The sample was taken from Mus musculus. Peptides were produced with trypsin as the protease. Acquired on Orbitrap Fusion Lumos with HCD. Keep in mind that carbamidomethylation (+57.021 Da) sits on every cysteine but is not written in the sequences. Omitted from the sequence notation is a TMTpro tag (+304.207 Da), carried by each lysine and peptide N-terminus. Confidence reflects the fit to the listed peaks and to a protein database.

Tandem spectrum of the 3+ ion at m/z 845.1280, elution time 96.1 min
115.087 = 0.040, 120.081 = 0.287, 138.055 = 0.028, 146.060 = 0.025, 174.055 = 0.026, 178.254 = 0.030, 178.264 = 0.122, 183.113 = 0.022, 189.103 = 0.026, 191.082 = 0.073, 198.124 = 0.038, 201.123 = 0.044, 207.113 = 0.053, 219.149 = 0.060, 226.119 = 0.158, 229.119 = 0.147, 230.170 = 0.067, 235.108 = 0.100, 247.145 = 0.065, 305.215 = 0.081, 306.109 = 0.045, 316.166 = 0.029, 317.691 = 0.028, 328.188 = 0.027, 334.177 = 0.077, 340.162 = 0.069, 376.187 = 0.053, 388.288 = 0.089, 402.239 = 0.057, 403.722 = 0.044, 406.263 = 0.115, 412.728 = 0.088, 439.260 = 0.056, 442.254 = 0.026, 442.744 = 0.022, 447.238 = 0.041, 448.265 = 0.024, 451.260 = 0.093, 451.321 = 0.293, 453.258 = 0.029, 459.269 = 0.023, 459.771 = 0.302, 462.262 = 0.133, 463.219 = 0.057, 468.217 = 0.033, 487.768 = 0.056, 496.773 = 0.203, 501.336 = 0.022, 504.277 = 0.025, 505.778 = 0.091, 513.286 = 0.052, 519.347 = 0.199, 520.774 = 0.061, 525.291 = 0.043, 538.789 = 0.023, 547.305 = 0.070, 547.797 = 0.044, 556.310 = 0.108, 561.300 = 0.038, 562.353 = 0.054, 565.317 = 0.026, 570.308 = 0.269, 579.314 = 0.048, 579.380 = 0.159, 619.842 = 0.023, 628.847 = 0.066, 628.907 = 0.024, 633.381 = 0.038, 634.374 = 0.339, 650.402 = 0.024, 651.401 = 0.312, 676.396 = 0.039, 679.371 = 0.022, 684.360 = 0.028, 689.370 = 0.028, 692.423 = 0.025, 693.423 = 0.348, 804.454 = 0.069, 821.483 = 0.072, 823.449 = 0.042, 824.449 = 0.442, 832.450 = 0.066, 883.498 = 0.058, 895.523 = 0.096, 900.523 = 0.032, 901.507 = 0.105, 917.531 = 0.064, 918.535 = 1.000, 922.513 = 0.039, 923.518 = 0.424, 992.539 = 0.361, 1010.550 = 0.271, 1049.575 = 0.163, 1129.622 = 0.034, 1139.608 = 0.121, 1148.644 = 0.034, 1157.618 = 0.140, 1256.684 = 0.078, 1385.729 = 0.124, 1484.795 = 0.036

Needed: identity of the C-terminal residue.
Lysine, K.

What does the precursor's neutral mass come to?
A neutral mass of 2532.362 Da follows from (m/z − 1.00728) × 3.

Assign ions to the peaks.
m/z 451.321: y1
m/z 579.380: y2
m/z 693.423: y3
m/z 821.483: y4
m/z 918.535: y5
m/z 459.771: y5(2+)
m/z 1049.575: y6
m/z 525.291: y6(2+)
m/z 1148.644: y7
m/z 406.263: b1
m/z 519.347: b2
m/z 634.374: b3
m/z 824.449: b4
m/z 923.518: b5
m/z 1010.550: b6
m/z 1157.618: b7
m/z 1256.684: b8
m/z 1385.729: b9
m/z 1484.795: b10
m/z 562.353: y2-NH3
m/z 676.396: y3-NH3
m/z 804.454: y4-NH3
m/z 901.507: y5-NH3
m/z 451.260: y5-NH3(2+)
m/z 501.336: b2-H2O
m/z 992.539: b6-H2O
m/z 1139.608: b7-H2O
m/z 895.523: a5
m/z 1129.622: a7
m/z 198.124: internal PQ-CO
m/z 201.123: internal ID-CO
m/z 207.113: internal SF-CO
m/z 219.149: internal FV-CO
m/z 226.119: internal PQ
m/z 229.119: internal ID
m/z 235.108: internal SF
m/z 247.145: internal FV
m/z 306.109: internal DW(kyn)
m/z 316.166: internal VSF-H2O
m/z 328.188: internal VEV
m/z 334.177: internal VSF
m/z 340.162: internal PQN
m/z 376.187: internal FVE
m/z 463.219: internal SFVE
m/z 468.217: internal PQNQ
m/z 120.081: immonium F
m/z 305.215: whole tag

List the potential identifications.
TIDW(kyn)VSFVEVMPQNQK 0.90

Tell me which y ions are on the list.
y1, y2, y3, y4, y5, y6 and y7.